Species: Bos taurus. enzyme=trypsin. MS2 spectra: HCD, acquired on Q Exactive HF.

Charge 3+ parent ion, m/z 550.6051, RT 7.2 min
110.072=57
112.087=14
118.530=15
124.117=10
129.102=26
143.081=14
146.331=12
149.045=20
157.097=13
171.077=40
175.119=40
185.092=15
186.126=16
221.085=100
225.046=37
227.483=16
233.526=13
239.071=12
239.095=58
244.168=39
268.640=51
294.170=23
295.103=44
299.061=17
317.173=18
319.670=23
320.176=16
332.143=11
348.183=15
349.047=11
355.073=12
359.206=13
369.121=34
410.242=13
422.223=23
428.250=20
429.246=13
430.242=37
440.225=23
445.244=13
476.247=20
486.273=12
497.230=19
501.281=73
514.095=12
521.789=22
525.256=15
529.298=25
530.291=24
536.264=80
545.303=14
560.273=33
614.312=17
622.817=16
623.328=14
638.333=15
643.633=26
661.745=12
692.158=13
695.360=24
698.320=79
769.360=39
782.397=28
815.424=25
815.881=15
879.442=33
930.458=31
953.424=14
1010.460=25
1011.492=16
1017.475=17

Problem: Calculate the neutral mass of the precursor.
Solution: In daltons, 1648.793, from (m/z − 1.00728) × 3.

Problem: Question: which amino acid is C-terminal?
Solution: Lysine [K].

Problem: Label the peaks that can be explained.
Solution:
y2	244.17
y4	428.25
y5	529.30
y8	815.42
y9	930.46
y10	1017.48
b2	294.17
b3	422.22
b4	536.26
b4^2+	268.64
b9^2+	497.23
y1-H2O	129.10
y3-H2O^2+	157.10
y4-H2O	410.24
y6-H2O^2+	320.18
immonium H	110.07
immonium R-NH3	112.09

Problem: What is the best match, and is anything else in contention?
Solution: RHQNPSDGTQTPSPK
P(correct): 0.99
Competing matches: none close